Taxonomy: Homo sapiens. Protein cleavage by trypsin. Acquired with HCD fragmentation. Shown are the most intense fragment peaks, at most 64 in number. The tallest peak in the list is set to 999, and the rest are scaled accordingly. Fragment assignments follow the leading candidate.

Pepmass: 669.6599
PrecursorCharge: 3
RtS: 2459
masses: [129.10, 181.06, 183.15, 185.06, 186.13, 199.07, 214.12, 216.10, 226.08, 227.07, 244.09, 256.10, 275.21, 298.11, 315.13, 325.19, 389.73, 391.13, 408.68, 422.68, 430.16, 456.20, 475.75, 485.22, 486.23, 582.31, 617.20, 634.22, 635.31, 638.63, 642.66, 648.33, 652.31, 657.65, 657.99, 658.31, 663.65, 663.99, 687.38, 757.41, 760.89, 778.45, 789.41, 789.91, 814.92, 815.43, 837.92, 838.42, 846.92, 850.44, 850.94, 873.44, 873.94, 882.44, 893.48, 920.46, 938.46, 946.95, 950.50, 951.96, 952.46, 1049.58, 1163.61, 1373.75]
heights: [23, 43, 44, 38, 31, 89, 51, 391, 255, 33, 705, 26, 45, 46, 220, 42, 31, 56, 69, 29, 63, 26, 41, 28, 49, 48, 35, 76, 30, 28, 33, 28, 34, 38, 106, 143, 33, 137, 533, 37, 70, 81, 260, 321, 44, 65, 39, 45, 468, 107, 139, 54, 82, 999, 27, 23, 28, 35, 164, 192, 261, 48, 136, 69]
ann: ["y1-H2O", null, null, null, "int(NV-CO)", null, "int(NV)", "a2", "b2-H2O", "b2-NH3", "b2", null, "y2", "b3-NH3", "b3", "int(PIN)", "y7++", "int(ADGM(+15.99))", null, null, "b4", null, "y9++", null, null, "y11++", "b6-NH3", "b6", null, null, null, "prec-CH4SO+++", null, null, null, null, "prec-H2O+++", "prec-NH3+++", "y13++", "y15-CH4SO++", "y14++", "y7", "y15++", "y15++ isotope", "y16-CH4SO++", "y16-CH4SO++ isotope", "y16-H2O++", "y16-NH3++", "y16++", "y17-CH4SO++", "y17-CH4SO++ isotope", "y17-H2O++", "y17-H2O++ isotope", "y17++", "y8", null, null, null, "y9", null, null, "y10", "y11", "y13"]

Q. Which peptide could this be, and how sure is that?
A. NEADGM(+15.99)PINVGDGGLFEKK (confidence 99%)

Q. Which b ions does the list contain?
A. b2, b3, b4 and b6.

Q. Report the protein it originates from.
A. Ciliary neurotrophic factor (CNTF, P26441), residues 137 to 155.